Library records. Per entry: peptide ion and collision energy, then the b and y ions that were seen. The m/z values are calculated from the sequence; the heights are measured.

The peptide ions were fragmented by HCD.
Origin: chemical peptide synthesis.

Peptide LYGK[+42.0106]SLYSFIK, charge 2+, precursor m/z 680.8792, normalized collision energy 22
147.113 10 y1
260.197 5 y2
277.155 37 b2
334.176 6 b3
407.265 4 y3
494.297 14 y4
504.282 25 b4
514.295 2 y8++
542.805 22 y9++
591.314 4 b5
624.337 37 y10++
657.361 14 y5
704.398 6 b6
770.445 10 y6
857.477 53 y7
867.461 6 b7
954.493 2 b8
1027.582 9 y8
1084.604 100 y9
1101.562 4 b9
1214.646 7 b10
1247.667 5 y10

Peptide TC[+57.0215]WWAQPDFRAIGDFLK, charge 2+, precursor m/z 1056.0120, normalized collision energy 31
147.113 24 y1
260.197 17 y2
262.086 93 b2
407.265 19 y3
448.165 51 b3
522.292 4 y4
579.314 15 y5
634.244 15 b4
705.281 18 b5
739.394 7 y13++
763.435 5 y7
832.433 9 y14++
833.340 4 b6
919.536 6 y8
925.473 19 y15++
1066.604 57 y9
1278.684 100 y11
1348.589 5 b10
1406.743 19 y12
1477.780 42 y13
1532.710 7 b12
1663.859 18 y14
1704.759 12 b14
1851.827 5 b15

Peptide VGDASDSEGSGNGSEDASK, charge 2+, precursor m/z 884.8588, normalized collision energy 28
147.113 8 y1
157.097 3 b2
234.145 22 y2
272.124 30 b3
305.182 17 y3
343.161 23 b4
420.209 20 y4
430.193 13 b5
545.220 28 b6
549.251 10 y5
612.752 2 y13++
632.252 10 b7
636.284 10 y6
693.305 26 y7
713.782 6 y15++
749.300 11 y16++
761.295 23 b8
806.814 5 y17++
807.348 16 y8
818.316 7 b9
835.325 15 y18++
864.369 48 y9
905.348 9 b10
951.401 28 y10
962.370 3 b11
1008.423 100 y11
1076.413 7 b12
1133.434 2 b13
1137.465 32 y12
1220.466 2 b14
1224.497 39 y13
1339.524 25 y14
1349.509 2 b15
1426.556 25 y15
1464.536 3 b16
1497.594 2 y16
1535.573 2 b17

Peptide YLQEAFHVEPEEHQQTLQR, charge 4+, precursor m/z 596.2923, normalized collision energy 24
277.155 21 b2
405.213 3 b3
455.746 2 y7++
517.309 1 y4
520.268 4 y8++
544.269 3 y13+++
593.292 5 y14+++
616.971 8 y15+++
633.315 11 y10++
645.368 2 y5
659.985 25 y16+++
697.837 3 y11++
702.672 100 y17+++
740.366 29 y18+++
747.371 5 y12++
773.426 2 y6
815.900 3 y13++
889.420 2 b7
924.953 1 y15++

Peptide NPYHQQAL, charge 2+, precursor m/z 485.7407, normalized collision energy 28
132.102 100 y1
203.139 69 y2
212.103 10 b2
320.646 13 b5++
375.166 6 b3
384.675 92 b6++
420.193 63 b7++
428.719 62 y7++
512.225 10 b4
596.315 13 y5
640.284 33 b5
759.378 17 y6
768.342 54 b6
839.379 52 b7
856.431 20 y7